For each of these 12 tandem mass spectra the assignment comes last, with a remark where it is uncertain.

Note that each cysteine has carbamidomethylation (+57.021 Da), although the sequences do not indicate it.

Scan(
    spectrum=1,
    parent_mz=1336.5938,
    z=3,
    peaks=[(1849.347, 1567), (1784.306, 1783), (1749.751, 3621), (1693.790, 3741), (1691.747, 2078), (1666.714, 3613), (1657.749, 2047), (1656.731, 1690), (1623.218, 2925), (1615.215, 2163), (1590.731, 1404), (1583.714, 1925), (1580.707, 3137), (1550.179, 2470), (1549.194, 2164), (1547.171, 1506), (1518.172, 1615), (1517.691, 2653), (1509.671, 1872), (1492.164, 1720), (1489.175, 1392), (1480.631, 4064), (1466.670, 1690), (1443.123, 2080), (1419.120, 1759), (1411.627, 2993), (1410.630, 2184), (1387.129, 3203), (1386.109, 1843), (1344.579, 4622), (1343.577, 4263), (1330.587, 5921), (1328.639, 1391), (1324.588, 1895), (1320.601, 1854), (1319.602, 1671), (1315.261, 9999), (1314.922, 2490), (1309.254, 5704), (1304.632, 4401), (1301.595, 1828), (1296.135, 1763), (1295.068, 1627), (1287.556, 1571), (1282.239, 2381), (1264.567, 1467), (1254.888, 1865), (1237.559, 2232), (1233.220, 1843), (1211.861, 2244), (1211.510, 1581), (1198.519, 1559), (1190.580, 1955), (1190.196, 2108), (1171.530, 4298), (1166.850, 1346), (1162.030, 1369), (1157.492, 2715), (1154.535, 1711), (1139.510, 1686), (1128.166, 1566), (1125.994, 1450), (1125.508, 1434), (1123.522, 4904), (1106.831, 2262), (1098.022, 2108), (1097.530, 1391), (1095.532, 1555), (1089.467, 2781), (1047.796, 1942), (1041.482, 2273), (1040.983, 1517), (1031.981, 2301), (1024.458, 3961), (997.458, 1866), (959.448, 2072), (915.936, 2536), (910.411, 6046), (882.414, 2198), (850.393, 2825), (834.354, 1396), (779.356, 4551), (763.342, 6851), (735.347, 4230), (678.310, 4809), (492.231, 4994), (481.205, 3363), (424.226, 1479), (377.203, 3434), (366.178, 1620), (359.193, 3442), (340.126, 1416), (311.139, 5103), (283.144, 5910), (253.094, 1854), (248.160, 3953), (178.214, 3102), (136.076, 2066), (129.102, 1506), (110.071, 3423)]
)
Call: YFLSDHFNVNTQNIHSYIM[Oxidation]GEHGDSSFATWDETK selected as M+1, 98%
Calculated mass: 4005.7540 Da | Backbone bonds with an ion: 25 of 33
Annotation:
110.071,imm. H
129.102,y1-H2O
136.076,imm. Y
248.160,y2
253.094,int. DH
283.144,a2
311.139,b2
340.126,int. SDH
359.193,y3-H2O
377.203,y3
424.226,b3
481.205,int. YIM[Oxidation]G
492.231,y4
678.310,y5
735.347,a6
763.342,b6
779.356,y6
850.393,y7
882.414,a7
910.411,b7
915.936,b15^2
959.448,b16^2
997.458,y8
1024.458,b8
1031.981,b17-H2O^2
1040.983,b17^2
1041.482,b17^2+i
1095.532,a9
1097.530,b18^2
1098.022,b18^2+i
1123.522,b9
1157.492,y20^2
1162.030,b19-H2O^2
1171.530,y10
1237.559,b10
1314.922,precursor-CH4SO^3
1315.261,precursor-CH4SO^3+i
1320.601,b11-H2O
1330.587,precursor-NH3^3
1343.577,y12
1344.579,y12+i
1466.670,b12
1480.631,y13
1492.164,y26^2
1549.194,y27^2
1580.707,b13
1656.731,b29-NH3^2
1666.714,y15
1693.790,b14
1749.751,b30-NH3^2

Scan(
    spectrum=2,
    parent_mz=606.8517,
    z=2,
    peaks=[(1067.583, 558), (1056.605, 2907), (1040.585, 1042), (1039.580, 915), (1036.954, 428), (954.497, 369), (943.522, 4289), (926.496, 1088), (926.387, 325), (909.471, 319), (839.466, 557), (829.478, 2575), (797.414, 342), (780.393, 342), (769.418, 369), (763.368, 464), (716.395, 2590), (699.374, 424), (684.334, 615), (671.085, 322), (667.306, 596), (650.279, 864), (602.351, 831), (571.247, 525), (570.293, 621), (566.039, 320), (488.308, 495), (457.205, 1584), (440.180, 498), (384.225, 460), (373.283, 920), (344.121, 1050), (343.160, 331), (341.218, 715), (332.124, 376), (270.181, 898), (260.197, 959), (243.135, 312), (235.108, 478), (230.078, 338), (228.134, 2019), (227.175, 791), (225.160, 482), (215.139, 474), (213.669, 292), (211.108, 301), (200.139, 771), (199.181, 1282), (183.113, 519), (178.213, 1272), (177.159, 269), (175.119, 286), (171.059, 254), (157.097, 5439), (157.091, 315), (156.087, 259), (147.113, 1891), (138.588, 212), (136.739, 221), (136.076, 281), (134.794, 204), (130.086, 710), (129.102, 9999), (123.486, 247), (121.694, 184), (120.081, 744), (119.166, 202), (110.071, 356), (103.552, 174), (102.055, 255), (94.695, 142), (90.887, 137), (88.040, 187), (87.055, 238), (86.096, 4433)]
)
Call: [Acetyl]-ILNLNNDLIK selected as M+1, 99%
Calculated mass: 1210.6921 Da | Backbone bonds with an ion: 9 of 9
Annotation:
86.096,imm. L/I
87.055,imm. N
88.040,imm. D
129.102,y1-H2O
130.086,y1-NH3
147.113,y1
260.197,y2
341.218,int. LNL
343.160,int. NDL
344.121,int. NND
373.283,y3
457.205,int. LNND
488.308,y4
602.351,y5
699.374,y6-NH3
716.395,y6
829.478,y7
926.496,y8-NH3
943.522,y8
1039.580,y9-NH3
1040.585,y9-NH3+i
1056.605,y9

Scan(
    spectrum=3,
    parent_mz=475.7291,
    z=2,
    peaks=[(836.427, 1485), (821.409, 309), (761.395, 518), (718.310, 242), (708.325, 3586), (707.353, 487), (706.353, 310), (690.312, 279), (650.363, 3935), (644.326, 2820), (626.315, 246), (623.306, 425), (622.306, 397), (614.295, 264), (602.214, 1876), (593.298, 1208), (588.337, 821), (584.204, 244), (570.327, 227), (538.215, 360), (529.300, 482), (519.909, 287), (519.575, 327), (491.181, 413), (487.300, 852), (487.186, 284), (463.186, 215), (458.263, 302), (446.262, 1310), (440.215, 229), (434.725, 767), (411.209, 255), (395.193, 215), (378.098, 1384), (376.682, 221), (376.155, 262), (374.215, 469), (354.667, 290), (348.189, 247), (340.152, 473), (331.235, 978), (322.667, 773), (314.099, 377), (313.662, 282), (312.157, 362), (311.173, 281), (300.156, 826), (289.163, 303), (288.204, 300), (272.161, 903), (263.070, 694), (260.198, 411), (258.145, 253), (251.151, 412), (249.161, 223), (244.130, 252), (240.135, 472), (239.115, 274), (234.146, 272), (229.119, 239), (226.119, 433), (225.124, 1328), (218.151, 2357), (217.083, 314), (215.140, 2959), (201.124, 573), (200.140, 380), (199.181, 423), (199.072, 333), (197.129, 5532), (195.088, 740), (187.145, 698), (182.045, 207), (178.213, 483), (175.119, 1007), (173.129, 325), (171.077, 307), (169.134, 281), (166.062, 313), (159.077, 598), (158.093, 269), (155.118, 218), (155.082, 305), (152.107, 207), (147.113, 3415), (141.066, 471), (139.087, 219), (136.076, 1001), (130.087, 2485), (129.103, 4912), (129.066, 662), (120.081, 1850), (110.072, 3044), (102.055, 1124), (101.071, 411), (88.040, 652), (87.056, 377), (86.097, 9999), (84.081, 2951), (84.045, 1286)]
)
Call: ELDM[Oxidation]DLAK, 99%
Calculated mass: 949.4426 Da | Backbone bonds with an ion: 7 of 7
Annotation:
84.045,imm. E-H2O
84.081,imm. K-NH3
86.097,imm. L/I
88.040,imm. D
102.055,a1
129.103,y1-H2O
130.087,y1-NH3
147.113,y1
200.140,y2-H2O
201.124,y2-NH3
215.140,a2
218.151,y2
225.124,b2-H2O
300.156,int. DLA
322.667,y6-CH4SO^2
331.235,y3
340.152,b3-H2O
354.667,y6^2
376.155,int. LDM[Oxidation]
378.098,int. DM[Oxidation]D
411.209,y7^2
446.262,y4
487.186,b4-H2O
491.181,int. LDM[Oxidation]D
529.300,y5-CH4SO
593.298,y5
602.214,b5-H2O
644.326,y6-CH4SO
690.312,y6-H2O
708.325,y6
821.409,y7

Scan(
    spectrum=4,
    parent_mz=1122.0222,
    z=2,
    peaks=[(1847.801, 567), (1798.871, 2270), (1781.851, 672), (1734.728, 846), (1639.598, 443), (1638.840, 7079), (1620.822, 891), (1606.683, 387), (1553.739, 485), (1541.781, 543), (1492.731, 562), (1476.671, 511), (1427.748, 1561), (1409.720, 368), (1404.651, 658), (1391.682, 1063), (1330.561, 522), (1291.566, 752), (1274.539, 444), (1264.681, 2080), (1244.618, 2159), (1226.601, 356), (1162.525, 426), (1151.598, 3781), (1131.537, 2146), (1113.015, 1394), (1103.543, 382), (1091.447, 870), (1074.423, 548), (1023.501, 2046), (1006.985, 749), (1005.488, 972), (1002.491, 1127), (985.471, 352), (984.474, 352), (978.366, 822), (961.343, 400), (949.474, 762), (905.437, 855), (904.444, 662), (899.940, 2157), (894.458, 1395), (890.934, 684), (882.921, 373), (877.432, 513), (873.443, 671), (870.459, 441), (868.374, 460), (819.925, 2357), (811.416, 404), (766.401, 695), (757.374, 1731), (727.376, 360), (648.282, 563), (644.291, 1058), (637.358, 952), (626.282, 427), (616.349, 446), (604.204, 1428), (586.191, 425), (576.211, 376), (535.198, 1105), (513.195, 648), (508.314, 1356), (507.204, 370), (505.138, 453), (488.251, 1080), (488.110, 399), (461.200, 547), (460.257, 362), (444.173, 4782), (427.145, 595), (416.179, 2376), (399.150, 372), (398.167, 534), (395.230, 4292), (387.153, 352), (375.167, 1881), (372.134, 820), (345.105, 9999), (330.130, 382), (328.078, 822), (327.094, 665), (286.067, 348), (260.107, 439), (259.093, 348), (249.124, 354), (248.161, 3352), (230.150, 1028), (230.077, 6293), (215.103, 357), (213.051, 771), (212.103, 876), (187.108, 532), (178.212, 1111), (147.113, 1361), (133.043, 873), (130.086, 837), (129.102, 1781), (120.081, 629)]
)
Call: unknown

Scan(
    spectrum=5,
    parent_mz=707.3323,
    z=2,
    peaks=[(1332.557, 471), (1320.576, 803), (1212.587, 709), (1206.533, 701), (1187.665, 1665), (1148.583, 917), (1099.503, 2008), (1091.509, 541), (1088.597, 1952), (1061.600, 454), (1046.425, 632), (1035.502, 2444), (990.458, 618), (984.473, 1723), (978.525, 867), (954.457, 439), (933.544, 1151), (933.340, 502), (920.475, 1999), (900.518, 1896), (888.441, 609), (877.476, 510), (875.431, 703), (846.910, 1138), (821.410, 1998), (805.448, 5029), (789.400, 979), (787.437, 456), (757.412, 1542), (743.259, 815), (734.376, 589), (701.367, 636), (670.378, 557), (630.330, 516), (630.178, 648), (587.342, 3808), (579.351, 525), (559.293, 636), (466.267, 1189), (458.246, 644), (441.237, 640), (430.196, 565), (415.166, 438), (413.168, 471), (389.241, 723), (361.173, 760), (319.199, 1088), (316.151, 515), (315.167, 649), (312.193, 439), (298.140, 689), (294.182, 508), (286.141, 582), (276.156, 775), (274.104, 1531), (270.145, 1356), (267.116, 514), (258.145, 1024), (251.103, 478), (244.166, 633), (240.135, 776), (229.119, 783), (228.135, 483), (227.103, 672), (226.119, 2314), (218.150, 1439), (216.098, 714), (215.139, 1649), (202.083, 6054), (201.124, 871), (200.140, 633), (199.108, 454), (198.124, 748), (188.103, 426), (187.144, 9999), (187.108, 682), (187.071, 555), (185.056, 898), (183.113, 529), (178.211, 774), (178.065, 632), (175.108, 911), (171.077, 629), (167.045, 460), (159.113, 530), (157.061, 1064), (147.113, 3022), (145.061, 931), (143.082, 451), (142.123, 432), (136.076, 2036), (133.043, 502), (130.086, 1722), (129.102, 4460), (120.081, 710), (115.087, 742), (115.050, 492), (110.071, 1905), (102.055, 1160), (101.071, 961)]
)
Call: SNLDYSM[Oxidation]PTIEK, 99%
Calculated mass: 1412.6493 Da | Backbone bonds with an ion: 9 of 11
Annotation:
102.055,imm. E
129.102,y1-H2O
130.086,y1-NH3
136.076,imm. Y
147.113,y1
185.056,b2-NH3
202.083,b2
258.145,y2-H2O
276.156,y2
294.182,int. PTI-H2O
298.140,b3-NH3
312.193,int. PTI
315.167,b3
389.241,y3
413.168,b4-NH3
430.196,b4
441.237,int. PTIE
587.342,y5
670.378,y6-CH4SO
734.376,y6
757.412,y7-CH4SO
821.410,y7
920.475,y8-CH4SO
984.473,y8
1035.502,y9-CH4SO
1099.503,y9
1148.583,y10-CH4SO
1212.587,y10

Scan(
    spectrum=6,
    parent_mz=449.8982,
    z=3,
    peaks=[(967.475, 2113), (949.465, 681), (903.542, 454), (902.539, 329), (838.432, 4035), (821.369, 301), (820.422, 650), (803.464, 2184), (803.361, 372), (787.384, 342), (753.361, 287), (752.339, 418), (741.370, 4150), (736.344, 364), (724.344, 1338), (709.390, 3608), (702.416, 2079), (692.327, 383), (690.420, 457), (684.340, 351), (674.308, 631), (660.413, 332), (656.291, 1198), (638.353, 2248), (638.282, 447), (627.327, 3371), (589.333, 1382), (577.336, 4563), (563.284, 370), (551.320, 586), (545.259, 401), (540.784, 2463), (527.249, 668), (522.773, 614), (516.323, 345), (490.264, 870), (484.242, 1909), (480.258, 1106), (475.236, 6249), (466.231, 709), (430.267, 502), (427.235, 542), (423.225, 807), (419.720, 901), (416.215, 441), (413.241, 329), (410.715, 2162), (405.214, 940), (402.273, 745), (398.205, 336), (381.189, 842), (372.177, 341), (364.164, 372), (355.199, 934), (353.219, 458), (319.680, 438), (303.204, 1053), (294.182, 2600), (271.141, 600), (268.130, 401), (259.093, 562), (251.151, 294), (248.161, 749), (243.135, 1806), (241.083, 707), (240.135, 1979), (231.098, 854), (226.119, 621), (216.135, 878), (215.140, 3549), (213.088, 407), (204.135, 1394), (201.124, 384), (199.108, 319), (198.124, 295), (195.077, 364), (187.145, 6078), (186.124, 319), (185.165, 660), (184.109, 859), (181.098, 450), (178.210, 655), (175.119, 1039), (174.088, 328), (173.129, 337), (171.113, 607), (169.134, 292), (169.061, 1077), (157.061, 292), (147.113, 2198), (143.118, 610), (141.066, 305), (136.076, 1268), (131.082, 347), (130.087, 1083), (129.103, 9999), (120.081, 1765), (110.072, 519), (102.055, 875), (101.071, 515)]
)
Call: [Glu->pyro-Glu]-EGVLEEASKEFK, 99%
Calculated mass: 1346.6718 Da | Backbone bonds with an ion: 10 of 11
Annotation:
102.055,imm. E
120.081,imm. F
129.103,y1-H2O
130.087,y1-NH3
141.066,a2
147.113,y1
169.061,b2
240.135,a3
268.130,b3
294.182,y2
319.680,y5^2
355.199,y6^2
372.177,int. LEE
405.214,y3-H2O
410.715,y7-H2O^2
416.215,int. EASK
419.720,y7^2
423.225,y3
475.236,y8-H2O^2
484.242,y8^2
540.784,y9^2
551.320,y4
638.353,y5
692.327,b7-H2O
709.390,y6
820.422,y7-H2O
838.432,y7
949.465,y8-H2O
967.475,y8

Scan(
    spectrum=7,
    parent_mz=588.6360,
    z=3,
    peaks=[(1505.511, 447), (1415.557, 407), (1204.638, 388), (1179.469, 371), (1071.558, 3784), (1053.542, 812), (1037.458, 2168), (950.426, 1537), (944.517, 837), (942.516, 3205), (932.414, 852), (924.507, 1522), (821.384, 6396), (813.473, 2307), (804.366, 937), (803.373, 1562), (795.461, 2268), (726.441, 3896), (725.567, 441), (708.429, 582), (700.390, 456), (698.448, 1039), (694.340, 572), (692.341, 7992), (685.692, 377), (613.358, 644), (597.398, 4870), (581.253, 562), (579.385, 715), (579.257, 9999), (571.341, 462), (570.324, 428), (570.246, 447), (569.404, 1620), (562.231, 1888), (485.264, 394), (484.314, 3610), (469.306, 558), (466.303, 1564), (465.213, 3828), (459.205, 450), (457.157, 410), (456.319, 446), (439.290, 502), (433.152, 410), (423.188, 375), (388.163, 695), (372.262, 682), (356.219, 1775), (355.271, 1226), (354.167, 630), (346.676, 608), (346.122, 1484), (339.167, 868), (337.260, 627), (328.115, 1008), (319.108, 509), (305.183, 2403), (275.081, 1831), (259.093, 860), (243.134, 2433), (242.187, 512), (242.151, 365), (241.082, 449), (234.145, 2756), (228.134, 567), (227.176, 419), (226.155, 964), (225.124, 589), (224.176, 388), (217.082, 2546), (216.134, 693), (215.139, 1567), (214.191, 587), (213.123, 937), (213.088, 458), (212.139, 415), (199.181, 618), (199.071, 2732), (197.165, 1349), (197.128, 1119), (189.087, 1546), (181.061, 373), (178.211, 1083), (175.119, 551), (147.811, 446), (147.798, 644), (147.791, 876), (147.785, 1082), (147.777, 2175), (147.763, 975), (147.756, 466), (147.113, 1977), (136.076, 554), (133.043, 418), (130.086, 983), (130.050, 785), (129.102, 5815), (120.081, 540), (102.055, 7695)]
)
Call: KLLEIESEELNCASK selected as M+1, 99%
Calculated mass: 1761.8819 Da | Backbone bonds with an ion: 13 of 14
Annotation:
102.055,imm. E
129.102,y1-H2O
130.086,y1-NH3
133.043,imm. C(cam)
147.113,y1
189.087,int. ES-CO
199.071,int. ES-H2O
199.181,int. LL-CO
214.191,a2
215.139,int. LE-CO
216.134,y2-H2O
217.082,int. ES
224.176,b2-H2O
225.124,int. LE-H2O
227.176,int. LL
228.134,int. LN
234.145,y2
241.082,int. EE-H2O
242.187,b2
243.134,int. LE
259.093,int. EE
275.081,int. NC
305.183,y3
319.108,int. CAS
328.115,int. ESE-H2O
337.260,b3-H2O
346.122,int. ESE
346.676,y6^2
355.271,b3
356.219,int. LLE
388.163,int. LNC
433.152,int. NCAS
456.319,a4
459.205,int. EIES
465.213,y4
466.303,b4-H2O
469.306,int. LLEI
484.314,b4
485.264,int. LEIE
562.231,y5-NH3
569.404,a5
579.257,y5
579.385,b5-H2O
597.398,b5
692.341,y6
698.448,a6
708.429,b6-H2O
726.441,b6
795.461,b7-H2O
803.373,y7-H2O
804.366,y7-H2O+i
813.473,b7
821.384,y7
924.507,b8-H2O
932.414,y8-H2O
942.516,b8
950.426,y8
1037.458,y9
1053.542,b9-H2O
1071.558,b9

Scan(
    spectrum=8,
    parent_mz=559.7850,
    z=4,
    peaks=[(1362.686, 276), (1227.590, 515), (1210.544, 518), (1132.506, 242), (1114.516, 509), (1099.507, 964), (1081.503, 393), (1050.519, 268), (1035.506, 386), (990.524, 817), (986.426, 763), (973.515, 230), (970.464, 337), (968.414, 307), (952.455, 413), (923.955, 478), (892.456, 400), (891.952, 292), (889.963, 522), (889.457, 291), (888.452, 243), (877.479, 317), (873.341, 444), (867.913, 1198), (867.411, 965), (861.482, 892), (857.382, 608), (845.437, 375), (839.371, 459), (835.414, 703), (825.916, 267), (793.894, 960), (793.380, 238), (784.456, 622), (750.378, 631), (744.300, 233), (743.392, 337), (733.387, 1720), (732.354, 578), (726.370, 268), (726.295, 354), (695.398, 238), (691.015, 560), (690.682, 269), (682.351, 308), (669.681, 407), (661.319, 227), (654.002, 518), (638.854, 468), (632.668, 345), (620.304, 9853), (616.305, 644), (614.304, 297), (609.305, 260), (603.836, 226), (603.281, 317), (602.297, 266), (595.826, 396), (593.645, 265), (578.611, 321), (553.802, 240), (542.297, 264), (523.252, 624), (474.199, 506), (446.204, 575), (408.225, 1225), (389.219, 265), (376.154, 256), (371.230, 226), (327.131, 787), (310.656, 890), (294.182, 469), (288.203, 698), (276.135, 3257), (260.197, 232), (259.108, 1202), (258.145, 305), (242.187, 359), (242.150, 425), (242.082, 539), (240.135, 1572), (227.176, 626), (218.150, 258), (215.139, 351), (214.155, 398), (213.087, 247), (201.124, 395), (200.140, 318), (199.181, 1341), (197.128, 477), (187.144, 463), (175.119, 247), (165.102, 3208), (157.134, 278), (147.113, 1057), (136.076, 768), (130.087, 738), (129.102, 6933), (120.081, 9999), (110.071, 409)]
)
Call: FQIIM[Oxidation]SHGDSIEKIPDNFK selected as M+1, 99%
Calculated mass: 2234.1042 Da | Backbone bonds with an ion: 16 of 18
Annotation:
110.071,imm. H
120.081,imm. F
129.102,y1-H2O
130.087,y1-NH3
147.113,y1
199.181,int. II-CO
201.124,int. SI
213.087,int. PD
214.155,int. QI-CO
227.176,int. II
240.135,int. EK-H2O
242.150,int. QI
242.187,int. KI
258.145,int. EK
259.108,b2-NH3
276.135,b2
294.182,y2
310.656,y5^2
327.131,int. PDN
371.230,int. IEK
389.219,b3
408.225,y3
474.199,int. PDNF
523.252,y4
578.611,y15^3
595.826,y10^2
602.297,y5-H2O
603.281,y5-NH3
616.305,y16^3
620.304,y5
654.002,y17^3
733.387,y6
750.378,y13^2
793.894,y14^2
835.414,y15-CH4SO^2
861.482,y7
867.411,y15^2
867.913,y15^2+i
891.952,y16-CH4SO^2
892.456,y16-CH4SO^2+i
923.955,y16^2
990.524,y8
1132.506,b10
1227.590,b11-H2O
1362.686,y12

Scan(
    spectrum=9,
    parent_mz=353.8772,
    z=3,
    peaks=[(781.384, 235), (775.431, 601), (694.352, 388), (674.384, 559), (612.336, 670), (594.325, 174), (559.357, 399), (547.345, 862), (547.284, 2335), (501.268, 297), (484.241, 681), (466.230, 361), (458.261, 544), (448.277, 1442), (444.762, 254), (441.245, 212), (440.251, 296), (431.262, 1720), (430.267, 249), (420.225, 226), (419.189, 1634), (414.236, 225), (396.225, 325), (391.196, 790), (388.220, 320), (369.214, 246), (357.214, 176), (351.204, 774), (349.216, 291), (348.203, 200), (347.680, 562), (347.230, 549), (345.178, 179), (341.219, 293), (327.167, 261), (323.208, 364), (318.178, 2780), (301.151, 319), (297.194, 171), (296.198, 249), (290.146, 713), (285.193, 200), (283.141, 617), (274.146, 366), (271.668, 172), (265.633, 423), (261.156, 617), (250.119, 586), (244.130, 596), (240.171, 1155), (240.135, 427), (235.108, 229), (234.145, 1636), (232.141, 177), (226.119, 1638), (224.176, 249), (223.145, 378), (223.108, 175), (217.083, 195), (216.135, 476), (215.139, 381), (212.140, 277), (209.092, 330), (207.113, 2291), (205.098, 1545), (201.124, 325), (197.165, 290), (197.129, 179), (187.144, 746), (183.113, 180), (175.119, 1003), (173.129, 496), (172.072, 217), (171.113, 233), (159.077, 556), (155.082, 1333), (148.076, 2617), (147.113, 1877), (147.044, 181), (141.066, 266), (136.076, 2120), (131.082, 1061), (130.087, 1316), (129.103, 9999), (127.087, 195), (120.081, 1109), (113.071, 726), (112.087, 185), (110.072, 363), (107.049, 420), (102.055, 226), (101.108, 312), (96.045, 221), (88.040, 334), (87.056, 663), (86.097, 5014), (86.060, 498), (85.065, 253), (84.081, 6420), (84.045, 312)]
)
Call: unknown

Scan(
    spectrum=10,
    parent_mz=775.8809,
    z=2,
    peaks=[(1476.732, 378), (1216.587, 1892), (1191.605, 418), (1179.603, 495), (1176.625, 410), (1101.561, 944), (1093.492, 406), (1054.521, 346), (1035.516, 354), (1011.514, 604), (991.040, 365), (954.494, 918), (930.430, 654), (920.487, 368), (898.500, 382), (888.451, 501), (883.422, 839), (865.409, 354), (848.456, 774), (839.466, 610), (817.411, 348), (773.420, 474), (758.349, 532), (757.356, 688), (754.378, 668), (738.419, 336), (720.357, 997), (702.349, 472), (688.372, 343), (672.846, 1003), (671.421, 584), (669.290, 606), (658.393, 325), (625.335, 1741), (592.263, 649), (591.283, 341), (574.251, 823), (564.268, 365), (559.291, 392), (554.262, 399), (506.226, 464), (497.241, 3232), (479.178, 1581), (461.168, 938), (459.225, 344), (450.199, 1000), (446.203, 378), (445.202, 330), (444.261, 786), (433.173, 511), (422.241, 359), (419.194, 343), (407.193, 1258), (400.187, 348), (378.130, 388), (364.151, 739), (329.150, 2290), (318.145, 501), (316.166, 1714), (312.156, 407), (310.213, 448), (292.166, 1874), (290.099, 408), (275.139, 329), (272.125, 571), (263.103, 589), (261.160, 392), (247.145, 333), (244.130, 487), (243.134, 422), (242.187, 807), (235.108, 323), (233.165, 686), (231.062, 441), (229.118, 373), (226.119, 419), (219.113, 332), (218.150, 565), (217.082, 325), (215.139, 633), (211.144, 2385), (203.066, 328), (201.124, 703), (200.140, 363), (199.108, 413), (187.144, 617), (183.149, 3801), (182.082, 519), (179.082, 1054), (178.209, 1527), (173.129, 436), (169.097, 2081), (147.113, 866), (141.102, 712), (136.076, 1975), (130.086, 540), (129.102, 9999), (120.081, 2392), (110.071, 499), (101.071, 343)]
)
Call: [Acetyl]-YKDFDTLKPAFY selected as M+1, 99%
Calculated mass: 1548.7500 Da | Backbone bonds with an ion: 11 of 11
Annotation:
120.081,imm. F
136.076,imm. Y
182.082,y1
316.166,b2-H2O
329.150,y2
364.151,int. FDT
378.130,int. DFD
400.187,y3
444.261,int. KPAF
479.178,int. DFDT
497.241,y4
506.226,int. KDFD
625.335,y5
672.846,y11^2
738.419,y6
839.466,y7
954.494,y8
1035.516,b8-H2O
1101.561,y9
1216.587,y10

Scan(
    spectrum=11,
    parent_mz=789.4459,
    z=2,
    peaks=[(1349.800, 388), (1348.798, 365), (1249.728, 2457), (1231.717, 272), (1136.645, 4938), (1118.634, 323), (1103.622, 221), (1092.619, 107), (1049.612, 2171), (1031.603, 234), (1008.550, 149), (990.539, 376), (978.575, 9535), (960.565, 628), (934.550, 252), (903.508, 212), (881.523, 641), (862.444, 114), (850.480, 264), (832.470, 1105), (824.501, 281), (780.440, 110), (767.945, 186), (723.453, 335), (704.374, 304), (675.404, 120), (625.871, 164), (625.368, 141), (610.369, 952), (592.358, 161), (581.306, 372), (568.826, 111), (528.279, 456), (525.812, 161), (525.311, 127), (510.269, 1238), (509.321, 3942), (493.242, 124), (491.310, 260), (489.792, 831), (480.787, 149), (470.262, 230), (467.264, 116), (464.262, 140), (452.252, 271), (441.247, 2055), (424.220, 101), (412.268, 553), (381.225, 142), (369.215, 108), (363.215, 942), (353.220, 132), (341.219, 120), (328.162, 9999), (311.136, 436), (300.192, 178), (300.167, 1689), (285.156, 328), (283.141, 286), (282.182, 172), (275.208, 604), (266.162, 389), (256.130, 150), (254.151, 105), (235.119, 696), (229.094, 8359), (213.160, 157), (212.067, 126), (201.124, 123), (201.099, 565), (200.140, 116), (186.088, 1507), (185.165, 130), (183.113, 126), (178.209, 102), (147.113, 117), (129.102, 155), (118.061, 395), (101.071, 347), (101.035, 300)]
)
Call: [Acetyl]-GQ[Deamidated]VLSAPGTITPHKK selected as M+1, 90%
Calculated mass: 1575.8621 Da | Backbone bonds with an ion: 13 of 14
Annotation:
129.102,y1-H2O
147.113,y1
183.113,int. LS-H2O
185.165,int. VL-CO
201.124,int. LS
213.160,int. VL
235.119,int. PH
256.130,int. SAP
266.162,int. HK
275.208,y2
282.182,int. VLS-H2O
300.192,int. VLS
363.215,int. PHK
369.215,int. LSAP
412.268,y3
464.262,int. TPHK
470.262,int. PGTIT
480.787,y9-H2O^2
489.792,y9^2
491.310,y4-H2O
509.321,y4
525.311,y10^2
525.812,y10^2+i
568.826,y11^2
592.358,y5-H2O
610.369,y5
625.368,y12^2
625.871,y12^2+i
723.453,y6
824.501,y7
881.523,y8
960.565,y9-H2O
978.575,y9
1031.603,y10-H2O
1049.612,y10
1118.634,y11-H2O
1136.645,y11
1231.717,y12-H2O
1249.728,y12
1348.798,y13
1349.800,y13+i

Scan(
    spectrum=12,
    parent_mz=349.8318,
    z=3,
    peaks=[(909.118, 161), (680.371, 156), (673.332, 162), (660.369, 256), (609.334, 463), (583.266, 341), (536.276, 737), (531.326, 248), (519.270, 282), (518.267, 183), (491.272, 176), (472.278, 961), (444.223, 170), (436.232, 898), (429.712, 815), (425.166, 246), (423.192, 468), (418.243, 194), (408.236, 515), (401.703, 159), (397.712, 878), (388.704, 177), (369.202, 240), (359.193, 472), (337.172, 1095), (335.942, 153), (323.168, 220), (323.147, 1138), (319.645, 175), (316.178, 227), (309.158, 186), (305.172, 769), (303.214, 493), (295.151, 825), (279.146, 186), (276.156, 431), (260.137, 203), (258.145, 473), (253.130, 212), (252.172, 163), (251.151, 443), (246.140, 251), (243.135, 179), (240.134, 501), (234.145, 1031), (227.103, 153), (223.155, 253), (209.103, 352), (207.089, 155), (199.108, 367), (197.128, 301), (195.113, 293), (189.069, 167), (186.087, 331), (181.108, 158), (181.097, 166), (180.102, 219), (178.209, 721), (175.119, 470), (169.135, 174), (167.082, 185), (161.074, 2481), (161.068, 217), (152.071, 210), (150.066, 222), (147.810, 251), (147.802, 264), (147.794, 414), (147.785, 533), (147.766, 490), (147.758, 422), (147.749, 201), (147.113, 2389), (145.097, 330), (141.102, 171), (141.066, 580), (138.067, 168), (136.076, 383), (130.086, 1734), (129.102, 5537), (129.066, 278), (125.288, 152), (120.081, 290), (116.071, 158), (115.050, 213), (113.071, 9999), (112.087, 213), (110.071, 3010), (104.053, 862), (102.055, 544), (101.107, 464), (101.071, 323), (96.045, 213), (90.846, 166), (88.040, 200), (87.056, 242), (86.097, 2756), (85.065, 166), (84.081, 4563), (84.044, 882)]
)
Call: GMGGAHLM[Oxidation]EK selected as M+1, 99%
Calculated mass: 1045.4685 Da | Backbone bonds with an ion: 6 of 9
Annotation:
84.044,imm. E-H2O
84.081,imm. K-NH3
86.097,imm. L/I
101.107,imm. K
102.055,imm. E
104.053,imm. M
110.071,imm. H
129.102,y1-H2O
130.086,y1-NH3
147.113,y1
161.074,a2
186.087,int. GGA
189.069,b2
258.145,y2-H2O
276.156,y2
305.172,y5-CH4SO^2
323.147,int. GGAH
337.172,y5^2
359.193,y3-CH4SO
397.712,y8-CH4SO^2
423.192,y3
429.712,y8^2
472.278,y4-CH4SO
518.267,y4-H2O
519.270,y4-H2O+i
536.276,y4
609.334,y5-CH4SO
673.332,y5
680.371,y6-CH4SO

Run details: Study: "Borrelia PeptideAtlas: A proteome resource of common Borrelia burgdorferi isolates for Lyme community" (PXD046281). The sample under study is from Borreliella burgdorferi.